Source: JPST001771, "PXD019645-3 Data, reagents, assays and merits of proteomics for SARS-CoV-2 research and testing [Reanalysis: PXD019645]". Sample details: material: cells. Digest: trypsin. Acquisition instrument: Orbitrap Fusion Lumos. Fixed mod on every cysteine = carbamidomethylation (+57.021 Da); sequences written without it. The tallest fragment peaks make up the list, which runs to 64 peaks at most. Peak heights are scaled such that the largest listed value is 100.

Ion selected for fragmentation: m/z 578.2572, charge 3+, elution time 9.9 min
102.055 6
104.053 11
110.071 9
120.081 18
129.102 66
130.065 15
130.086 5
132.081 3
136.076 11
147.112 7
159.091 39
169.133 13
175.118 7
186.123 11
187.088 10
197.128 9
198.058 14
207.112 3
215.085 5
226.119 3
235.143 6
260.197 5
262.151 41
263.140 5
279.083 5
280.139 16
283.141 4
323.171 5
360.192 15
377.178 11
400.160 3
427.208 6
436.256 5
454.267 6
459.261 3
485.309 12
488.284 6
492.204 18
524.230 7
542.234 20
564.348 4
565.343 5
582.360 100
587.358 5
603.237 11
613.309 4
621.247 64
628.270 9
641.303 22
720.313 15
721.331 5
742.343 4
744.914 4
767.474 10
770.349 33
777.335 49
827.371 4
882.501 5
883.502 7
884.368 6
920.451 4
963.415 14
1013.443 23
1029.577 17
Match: AAHFDVEWGVEDDSR (very high)
Modifications: none
Formula: C75H105N21O27
Calculated mass: 1731.7489 Da
Mass error: +0.5 ppm
Intensity explained: 48%
Cleavages seen: 12 of 14
Precursor neutral mass: 1731.750 Da
Order not shown by the fragments: A1-H3
Fragment matches: [(102.055, "E immonium"), (110.071, "H immonium"), (120.081, "F immonium"), (159.091, "W immonium"), (175.118, "y1"), (262.151, "y2"), (280.139, "b3"), (377.178, "y3"), (400.160, "internal-HFD"), (427.208, "b4"), (492.204, "y4"), (542.234, "b5"), (603.237, "y5-H2O"), (613.309, "a6"), (621.247, "y5"), (641.303, "b6"), (720.313, "y6"), (770.349, "b7"), (777.335, "y7"), (963.415, "y8"), (1013.443, "b9")]